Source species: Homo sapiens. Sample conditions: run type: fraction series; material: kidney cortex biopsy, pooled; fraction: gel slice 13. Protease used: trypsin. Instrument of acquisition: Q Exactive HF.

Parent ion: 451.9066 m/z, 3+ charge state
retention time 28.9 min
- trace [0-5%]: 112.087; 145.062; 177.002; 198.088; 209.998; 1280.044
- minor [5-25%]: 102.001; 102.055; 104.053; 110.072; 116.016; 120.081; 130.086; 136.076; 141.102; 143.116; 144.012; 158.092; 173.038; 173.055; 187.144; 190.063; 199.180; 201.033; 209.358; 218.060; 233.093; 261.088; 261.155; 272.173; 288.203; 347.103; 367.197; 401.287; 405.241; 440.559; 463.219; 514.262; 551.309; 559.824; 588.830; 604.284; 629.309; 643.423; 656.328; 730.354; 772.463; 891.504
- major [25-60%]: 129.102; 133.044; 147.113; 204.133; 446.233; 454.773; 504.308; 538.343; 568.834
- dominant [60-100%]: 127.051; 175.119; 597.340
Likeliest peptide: C(cam)GEVVRDHIIR
ID confidence: 99%
Monoisotopic mass: 1352.6983 Da | Precursor mass error: -0.2 ppm
Fragment assignments: 102.055 [imm. E], 110.072 [imm. H], 112.087 [imm. R-NH3], 133.044 [a1], 158.092 [y1-NH3], 175.119 [y1], 190.063 [a2], 218.060 [b2], 288.203 [y2], 347.103 [b3], 401.287 [y3], 405.241 [y6(2+)], 446.233 [prec-NH3(3+)], 454.773 [y7(2+)], 504.308 [y8(2+)], 538.343 [y4], 559.824 [y9-H2O(2+)], 568.834 [y9(2+)], 588.830 [y10-NH3(2+)], 597.340 [y10(2+)]